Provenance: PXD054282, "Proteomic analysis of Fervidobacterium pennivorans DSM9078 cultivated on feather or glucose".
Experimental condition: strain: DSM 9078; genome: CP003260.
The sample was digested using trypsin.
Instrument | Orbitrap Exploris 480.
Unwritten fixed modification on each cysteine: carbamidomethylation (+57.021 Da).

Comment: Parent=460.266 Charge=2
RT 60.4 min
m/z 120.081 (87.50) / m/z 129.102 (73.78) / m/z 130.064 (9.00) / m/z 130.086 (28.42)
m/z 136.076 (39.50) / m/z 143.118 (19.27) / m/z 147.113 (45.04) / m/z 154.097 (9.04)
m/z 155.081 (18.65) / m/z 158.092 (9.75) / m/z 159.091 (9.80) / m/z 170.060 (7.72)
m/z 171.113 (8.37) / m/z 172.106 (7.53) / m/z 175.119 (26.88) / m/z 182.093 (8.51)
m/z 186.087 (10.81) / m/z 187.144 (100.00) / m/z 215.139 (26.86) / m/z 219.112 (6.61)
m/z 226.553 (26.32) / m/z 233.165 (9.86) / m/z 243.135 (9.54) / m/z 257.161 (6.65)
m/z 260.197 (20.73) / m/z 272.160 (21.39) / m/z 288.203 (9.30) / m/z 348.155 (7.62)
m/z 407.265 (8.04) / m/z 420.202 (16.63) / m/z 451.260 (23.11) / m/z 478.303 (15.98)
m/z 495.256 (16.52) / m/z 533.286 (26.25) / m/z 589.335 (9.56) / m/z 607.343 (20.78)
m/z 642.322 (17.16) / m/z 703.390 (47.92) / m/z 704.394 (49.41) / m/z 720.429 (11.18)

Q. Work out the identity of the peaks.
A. 147.113 y1 +K; 260.197 y2 +L; 407.265 y3 +F; 478.303 y4 +A; 607.343 y5 +E; 720.429 y6 +L; 129.102 y1-H2O; 130.086 y1-NH3; 589.335 y5-H2O; 182.093 b2-H2O; 495.256 b5-H2O; 642.322 b6-H2O; 172.106 a2; 451.260 parent-H2O++; 348.155 int. EAF; 120.081 immonium F

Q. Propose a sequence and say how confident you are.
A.
1. QALEAFLK (99%)
Probably co-isolated: TLGIIGMGR, 2+, precursor 459.27. Ions: 175.119 y1; 215.139 b2; 272.160 b3; 420.202 y4; 533.286 y5; 703.390 y7